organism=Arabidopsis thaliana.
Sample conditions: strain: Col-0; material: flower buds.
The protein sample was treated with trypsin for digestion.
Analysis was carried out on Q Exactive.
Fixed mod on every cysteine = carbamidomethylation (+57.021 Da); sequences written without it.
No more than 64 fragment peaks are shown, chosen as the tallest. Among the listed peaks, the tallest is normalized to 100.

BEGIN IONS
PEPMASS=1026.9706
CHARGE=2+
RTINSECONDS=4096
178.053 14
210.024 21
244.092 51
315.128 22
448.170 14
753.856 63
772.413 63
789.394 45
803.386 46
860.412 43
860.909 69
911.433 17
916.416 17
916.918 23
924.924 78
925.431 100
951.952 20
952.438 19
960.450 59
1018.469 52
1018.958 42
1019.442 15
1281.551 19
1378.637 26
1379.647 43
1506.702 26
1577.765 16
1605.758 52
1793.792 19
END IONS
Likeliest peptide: KMENLRPYSGSDQVNEAD
Confidence in the match: fairly confident, 90%
Modifications: none; Precursor mass error: +2.3 ppm; Explained intensity: 79%; Bond coverage: 8 of 17; Observed mass: 2051.927 Da
Assignments: 244.092 (EN internal), 315.128 (NEA internal), 448.170 (y4), 753.856 (b13++), 772.413 (b6), 803.386 (b14++), 860.412 (b15++), 860.909 (b15++ M+1), 916.416 (b16-NH3++), 916.918 (b16-NH3++ M+1), 924.924 (b16++), 925.431 (b16++ M+1), 951.952 (b17-NH3++), 960.450 (b17++), 1018.469 (precursor-NH3++), 1378.637 (b12), 1506.702 (b13), 1577.765 (a14), 1605.758 (b14), 1793.792 (y16)